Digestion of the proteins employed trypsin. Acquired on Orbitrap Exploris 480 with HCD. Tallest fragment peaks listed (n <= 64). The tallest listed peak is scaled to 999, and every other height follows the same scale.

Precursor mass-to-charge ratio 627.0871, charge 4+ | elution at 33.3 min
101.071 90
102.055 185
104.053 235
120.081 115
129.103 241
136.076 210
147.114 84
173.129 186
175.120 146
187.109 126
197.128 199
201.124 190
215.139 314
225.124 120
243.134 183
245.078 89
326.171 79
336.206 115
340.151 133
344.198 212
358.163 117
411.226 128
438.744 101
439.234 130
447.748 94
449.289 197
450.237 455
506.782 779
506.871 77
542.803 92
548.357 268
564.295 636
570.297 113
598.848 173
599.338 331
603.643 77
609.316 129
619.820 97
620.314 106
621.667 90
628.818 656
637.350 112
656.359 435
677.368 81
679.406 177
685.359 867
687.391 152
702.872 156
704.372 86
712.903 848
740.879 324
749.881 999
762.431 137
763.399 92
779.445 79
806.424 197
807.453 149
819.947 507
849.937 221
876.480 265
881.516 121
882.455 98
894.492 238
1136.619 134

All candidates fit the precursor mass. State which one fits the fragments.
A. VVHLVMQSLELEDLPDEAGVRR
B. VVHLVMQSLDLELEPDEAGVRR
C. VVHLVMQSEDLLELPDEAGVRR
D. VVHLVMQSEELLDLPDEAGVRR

Candidate A, VVHLVMQSLELEDLPDEAGVRR. A count of matched b and y ions gives 19 for A, 14 for B, 14 for C and 16 for D.

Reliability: confident
Fragment assignments: 749.881 y13++, 685.359 y12++, 506.782 y9++, 628.818 y11++, 564.295 y10++, 450.237 y8++, 740.879 y13-H2O++, 215.139 internal LE-CO, 548.357 b5, 876.480 b8-H2O, 894.492 b8, 104.053 Imm-M, 849.937 y15++, 344.198 y6++, 806.424 y14++, 449.289 b4, 201.124 internal SL, 173.129 internal SL-CO, 102.055 Imm-E, 243.134 internal LE, 679.406 b6, 687.391 y6, 807.453 b7, 175.120 y1, 1136.619 b10, 340.151 internal LED-H2O, 439.234 b8-NH3++, 225.124 internal LE-H2O, 358.163 internal LED, 336.206 b3, 438.744 b8-H2O++, 882.455 y8-NH3, 619.820 y11-H2O++, 447.748 b8++, 101.071 Imm-Q, 245.078 internal ED, 326.171 internal DLP